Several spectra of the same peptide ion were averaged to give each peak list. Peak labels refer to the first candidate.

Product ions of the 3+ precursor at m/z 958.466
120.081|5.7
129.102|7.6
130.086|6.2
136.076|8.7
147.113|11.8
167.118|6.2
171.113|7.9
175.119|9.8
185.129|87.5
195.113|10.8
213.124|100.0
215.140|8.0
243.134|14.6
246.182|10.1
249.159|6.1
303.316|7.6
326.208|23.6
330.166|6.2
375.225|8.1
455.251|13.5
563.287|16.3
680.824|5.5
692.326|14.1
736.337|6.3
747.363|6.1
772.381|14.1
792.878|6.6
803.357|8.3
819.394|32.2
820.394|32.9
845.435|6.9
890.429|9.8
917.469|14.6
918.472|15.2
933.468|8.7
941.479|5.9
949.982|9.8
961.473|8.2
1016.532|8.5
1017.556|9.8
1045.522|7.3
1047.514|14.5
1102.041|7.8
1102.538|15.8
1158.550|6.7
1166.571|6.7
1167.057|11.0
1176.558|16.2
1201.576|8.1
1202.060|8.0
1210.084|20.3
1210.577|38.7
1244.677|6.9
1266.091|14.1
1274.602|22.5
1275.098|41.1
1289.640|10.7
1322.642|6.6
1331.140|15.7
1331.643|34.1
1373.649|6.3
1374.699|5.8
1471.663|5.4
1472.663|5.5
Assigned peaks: 147.11 y1 +K | 246.18 y2 +V | 375.23 y3 +E | 563.29 y5 +GM | 692.33 y6 +E | 820.39 y7 +Q | 933.47 y8 +L | 1047.51 y9 +N | 1176.56 y10 +E | 1289.64 y11 +L | 1102.04 y19^2 | 1210.08 y21^2 +SE | 1274.60 y22^2 +E | 1331.14 y23^2 +I | 213.12 b2 +(ac)-AV | 326.21 b3 +I | 455.25 b4 +E | 1471.66 b13 | 736.34 b13^2 | 792.88 b14^2 +L | 129.10 y1-H2O | 130.09 y1-NH3 | 803.36 y7-NH3 | 1158.55 y10-H2O | 1266.09 y22-NH3^2 | 195.11 b2-H2O | 1210.58 b11-H2O | 185.13 a2 | 215.14 internal IE-CO | 243.13 internal IE | 330.17 internal IES | 1102.54 y19^2 13C | 1275.10 y22^2 13C | 1331.64 y23^2 13C | 1472.66 b13 13C
Best match: (ac)-AVIESENSAERDQLLENLQEGMEVK (prob. 99%)
Modifications: acetylation on the N-terminus
Chemical formula: C119H197N33O47S
Calculated monoisotopic mass: 2872.3760 Da
Matched intensity: 72%
Source protein: Small ribosomal subunit protein bS1 (rpsA, P0AG67)
Species: Escherichia coli

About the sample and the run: Sample: Escherichia coli. Which fragmentation method? HCD.